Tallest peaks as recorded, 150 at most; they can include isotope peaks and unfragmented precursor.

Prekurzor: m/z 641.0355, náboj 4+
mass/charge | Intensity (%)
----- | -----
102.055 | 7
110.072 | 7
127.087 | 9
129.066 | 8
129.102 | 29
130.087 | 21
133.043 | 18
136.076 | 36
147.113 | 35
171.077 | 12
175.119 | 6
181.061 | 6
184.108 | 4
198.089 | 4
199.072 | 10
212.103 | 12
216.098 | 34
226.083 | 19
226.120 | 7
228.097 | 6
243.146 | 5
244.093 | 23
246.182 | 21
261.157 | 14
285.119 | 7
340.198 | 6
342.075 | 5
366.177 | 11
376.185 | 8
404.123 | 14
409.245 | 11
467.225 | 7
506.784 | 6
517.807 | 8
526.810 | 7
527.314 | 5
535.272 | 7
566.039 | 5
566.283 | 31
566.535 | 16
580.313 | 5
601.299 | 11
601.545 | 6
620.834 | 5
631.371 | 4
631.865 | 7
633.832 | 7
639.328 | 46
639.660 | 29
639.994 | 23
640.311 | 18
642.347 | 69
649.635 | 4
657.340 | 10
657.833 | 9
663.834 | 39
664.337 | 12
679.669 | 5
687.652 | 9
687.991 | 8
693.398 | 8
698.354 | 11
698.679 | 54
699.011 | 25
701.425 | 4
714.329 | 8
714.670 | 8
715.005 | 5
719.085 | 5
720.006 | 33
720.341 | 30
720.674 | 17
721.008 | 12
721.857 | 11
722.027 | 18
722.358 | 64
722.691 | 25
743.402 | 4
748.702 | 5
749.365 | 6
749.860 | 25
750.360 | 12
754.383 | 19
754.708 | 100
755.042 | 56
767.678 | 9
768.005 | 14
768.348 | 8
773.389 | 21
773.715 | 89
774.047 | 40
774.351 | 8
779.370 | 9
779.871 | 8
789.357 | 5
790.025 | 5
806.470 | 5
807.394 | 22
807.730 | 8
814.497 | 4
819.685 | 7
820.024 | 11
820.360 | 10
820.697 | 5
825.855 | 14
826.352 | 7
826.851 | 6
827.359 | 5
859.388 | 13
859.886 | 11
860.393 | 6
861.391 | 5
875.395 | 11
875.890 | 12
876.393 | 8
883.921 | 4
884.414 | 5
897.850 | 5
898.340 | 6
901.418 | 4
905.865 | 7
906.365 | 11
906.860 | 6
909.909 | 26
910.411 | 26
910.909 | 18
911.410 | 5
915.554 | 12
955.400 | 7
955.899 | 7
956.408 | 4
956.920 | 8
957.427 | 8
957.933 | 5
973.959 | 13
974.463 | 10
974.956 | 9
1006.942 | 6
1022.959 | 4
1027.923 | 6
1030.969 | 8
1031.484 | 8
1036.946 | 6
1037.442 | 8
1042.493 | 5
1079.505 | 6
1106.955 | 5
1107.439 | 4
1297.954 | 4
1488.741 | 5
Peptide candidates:
- NEC[Carbamidomethyl]PNKTC[Carbamidomethyl]DEWDRYANVYVK (secure, 99%)
Calculated mass: 2560.1111 Da | Matched intensity: 29% | Bond coverage: 14 of 19 | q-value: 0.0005 | Observed mass: 2560.113 Da
Fragment annotation: imm(Y) = 136.076, y1 = 147.113, a2 = 216.098, y17^3 = 720.006, y17^3 M+1 = 720.341, y1-18 = 129.102, y14^2 = 909.909, y14^2 M+1 = 910.411, b2 = 244.093, y2 = 246.182, y1-17 = 130.087, b2-18 = 226.083, y14^2 M+2 = 910.909, imm(C(cam)) = 133.043, y17^3 M+2 = 720.674, b3 = 404.123, y13^2 = 859.388, y15^2 = 973.959, y17^3 M+3 = 721.008, y11^2 = 721.857, y13^2 M+1 = 859.886, y3 = 409.245, y10^2 = 657.340, y15^2 M+1 = 974.463, y15^2 M+2 = 974.956, y12^2 = 779.370, y16^3 = 687.652, y6 = 693.398, y16^2 = 1030.969, y16^3 M+1 = 687.991, y12^2 M+1 = 779.871, imm(E) = 102.055, int PNK = 340.198, y17^2 = 1079.505, y13^2 M+2 = 860.393, y8^2 = 506.784, y14^2 M+3 = 911.410, y15^3 = 649.635

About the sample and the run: Proteins were digested with trypsin. MS used: LTQ Orbitrap Velos.